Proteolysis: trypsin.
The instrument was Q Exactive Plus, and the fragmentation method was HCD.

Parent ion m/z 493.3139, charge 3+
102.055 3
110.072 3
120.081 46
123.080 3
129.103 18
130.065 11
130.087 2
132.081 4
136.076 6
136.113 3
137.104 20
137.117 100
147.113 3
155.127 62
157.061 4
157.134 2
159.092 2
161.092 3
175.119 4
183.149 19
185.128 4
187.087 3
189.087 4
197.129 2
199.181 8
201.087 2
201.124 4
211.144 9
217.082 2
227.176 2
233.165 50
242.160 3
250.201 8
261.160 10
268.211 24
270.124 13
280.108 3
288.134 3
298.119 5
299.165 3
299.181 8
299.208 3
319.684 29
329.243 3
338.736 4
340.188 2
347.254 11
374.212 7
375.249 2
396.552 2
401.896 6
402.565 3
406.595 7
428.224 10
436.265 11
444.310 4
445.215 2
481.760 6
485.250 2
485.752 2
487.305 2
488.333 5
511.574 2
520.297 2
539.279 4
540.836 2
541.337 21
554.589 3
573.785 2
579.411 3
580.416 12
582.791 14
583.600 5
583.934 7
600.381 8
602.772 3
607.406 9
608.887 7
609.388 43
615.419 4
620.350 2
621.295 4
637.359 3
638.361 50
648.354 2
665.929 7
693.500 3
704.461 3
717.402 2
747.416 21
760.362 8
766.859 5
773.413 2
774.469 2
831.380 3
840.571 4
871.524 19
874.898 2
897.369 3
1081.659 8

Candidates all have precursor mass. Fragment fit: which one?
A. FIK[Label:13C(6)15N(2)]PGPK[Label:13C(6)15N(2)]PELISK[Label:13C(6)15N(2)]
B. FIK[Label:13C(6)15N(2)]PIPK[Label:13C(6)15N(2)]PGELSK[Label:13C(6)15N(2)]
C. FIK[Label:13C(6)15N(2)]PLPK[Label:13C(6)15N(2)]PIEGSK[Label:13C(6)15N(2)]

Candidate C. How many b and y ions does each candidate match? 7 for A, 15 for B and 17 for C.

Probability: 0.99
Peak identities: y1 = 155.127 | y2 = 242.160 | y3 = 299.181 | y4 = 428.224 | y6 = 638.361 | y6++ = 319.684 | y7 = 774.469 | y8 = 871.524 | y8++ = 436.265 | y10 = 1081.659 | y10++ = 541.337 | y11++ = 609.388 | y11+++ = 406.595 | y12++ = 665.929 | b2 = 261.160 | b5 = 607.406 | b6 = 704.461 | b7 = 840.571 | y1-H2O = 137.117 | y6-H2O = 620.350 | y11-H2O++ = 600.381 | a2 = 233.165 | a5 = 579.411 | precursor-H2O+++ = 487.305 | int(PL-CO) = 183.149 | int(PL) = 211.144 | int(IK[Label:13C(6)15N(2)]) = 250.201 | int(PIE) = 340.188 | int(IK[Label:13C(6)15N(2)]P) = 347.254 | int(K[Label:13C(6)15N(2)]PLP) = 444.310 | immonium E = 102.055 | immonium F = 120.081